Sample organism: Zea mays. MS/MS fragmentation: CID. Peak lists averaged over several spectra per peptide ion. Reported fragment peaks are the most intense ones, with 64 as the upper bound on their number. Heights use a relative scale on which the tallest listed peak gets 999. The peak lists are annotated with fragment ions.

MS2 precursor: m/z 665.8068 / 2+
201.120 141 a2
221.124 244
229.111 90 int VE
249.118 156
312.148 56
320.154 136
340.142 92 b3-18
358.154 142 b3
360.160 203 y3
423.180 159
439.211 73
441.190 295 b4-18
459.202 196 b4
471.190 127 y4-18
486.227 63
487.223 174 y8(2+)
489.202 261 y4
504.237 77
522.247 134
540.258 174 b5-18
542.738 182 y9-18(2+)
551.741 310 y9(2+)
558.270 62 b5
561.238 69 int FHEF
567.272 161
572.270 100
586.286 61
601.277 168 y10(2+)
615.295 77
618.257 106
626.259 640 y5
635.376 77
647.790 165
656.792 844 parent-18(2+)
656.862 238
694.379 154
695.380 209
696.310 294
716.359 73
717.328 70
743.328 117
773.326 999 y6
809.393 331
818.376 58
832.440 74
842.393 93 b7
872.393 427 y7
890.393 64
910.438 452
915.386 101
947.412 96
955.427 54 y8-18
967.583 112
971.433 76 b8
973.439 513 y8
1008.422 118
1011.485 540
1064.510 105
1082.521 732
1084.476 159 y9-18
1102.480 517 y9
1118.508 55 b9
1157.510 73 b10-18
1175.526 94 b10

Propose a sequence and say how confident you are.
{"EVETVFHEFGH": "confident"}

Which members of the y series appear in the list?
y3, y4, y5, y6, y7, y8, y9 and y10.

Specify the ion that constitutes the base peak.
m/z 773.326: y6, the last 6 residues (FHEFGH), charge 1+.

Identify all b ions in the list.
b3, b4, b5, b7, b8, b9 and b10.

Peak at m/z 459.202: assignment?
m/z 459.202 is b4: the first 4 residues (EVET), charge 1+.